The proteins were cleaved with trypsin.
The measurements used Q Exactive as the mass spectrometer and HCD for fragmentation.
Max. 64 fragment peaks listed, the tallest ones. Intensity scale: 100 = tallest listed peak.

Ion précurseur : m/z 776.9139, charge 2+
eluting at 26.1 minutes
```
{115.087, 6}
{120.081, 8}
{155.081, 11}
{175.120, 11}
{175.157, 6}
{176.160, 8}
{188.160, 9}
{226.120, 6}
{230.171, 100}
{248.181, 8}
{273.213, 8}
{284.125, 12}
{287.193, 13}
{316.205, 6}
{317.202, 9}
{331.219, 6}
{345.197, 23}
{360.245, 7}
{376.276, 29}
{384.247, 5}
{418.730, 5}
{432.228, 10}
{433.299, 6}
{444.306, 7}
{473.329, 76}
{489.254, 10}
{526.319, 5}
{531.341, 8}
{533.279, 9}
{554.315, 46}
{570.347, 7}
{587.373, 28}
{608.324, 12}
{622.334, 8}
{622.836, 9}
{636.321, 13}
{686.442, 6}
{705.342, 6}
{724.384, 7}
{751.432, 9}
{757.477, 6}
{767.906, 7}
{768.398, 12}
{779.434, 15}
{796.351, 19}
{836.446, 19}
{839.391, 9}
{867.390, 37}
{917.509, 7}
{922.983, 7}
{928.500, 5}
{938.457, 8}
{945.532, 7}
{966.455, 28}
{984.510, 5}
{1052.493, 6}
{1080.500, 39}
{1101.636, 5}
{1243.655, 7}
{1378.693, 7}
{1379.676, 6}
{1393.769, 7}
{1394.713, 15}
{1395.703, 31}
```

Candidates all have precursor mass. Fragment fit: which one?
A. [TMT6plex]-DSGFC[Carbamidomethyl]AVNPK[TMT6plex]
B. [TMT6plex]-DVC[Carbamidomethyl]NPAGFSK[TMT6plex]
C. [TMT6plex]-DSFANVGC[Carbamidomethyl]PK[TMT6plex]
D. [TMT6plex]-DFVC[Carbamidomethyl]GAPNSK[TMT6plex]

Choice A ([TMT6plex]-DSGFC[Carbamidomethyl]AVNPK[TMT6plex]). The b and y ion matches total 14 for A, 2 for B, 5 for C and 2 for D.

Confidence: almost certain
Assignments: 230.171 (intact tag); 473.329 (y2); 1080.500 (b8); 867.390 (b6); 376.276 (y1); 587.373 (y3); 966.455 (b7); 345.197 (b1); 796.351 (b5); 636.321 (b4); 768.398 (prec-NH3 2+); 608.324 (a4); 489.254 (b3); 432.228 (b2); 839.391 (a6); 317.202 (a1); 938.457 (a7); 120.081 (imm. F); 767.906 (prec-H2O 2+); 917.509 (y6); 570.347 (y3-NH3); 757.477 (y5); 686.442 (y4)